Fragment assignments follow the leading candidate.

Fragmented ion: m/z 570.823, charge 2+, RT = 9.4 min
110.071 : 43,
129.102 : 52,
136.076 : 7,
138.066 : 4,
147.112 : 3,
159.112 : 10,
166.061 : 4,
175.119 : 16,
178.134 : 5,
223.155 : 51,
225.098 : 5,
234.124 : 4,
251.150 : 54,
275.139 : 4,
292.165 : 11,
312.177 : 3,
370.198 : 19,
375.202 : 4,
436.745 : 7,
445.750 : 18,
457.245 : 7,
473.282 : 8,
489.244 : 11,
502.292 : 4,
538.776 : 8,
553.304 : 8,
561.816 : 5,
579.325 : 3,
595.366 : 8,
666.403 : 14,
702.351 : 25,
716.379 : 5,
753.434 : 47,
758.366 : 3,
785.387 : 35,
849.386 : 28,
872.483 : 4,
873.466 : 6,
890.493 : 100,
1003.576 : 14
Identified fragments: [(175.12, "y1 +R"), (312.18, "y2 +H"), (595.37, "y5 +GII"), (666.40, "y6 +A"), (753.43, "y7 +S"), (890.49, "y8 +H"), (445.75, "y8^2"), (1003.58, "y9 +L"), (502.29, "y9^2"), (251.15, "b2 +HL"), (716.38, "b7"), (872.48, "y8-H2O"), (873.47, "y8-NH3"), (436.75, "y8-H2O^2"), (370.20, "b3-H2O"), (223.16, "a2"), (561.82, "p-H2O^2"), (225.10, "internal HS"), (110.07, "imm(H)")]
Best match: HLHSAGIIHR
Probability: 99%
Modifications: none | Cleavages seen: 8 of 9 | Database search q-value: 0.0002 | Observed mass: 1139.631 Da | Stretches of unproven order: G6-I7

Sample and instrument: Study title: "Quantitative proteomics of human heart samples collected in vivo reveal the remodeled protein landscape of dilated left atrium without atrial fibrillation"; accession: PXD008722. Sample source (organism): Homo sapiens. Recorded for this sample: material: right atrium biopsy; clinical group: mitral valve regurgitation; fraction: 3. enzyme=trypsin. Instrument: Q Exactive, HCD.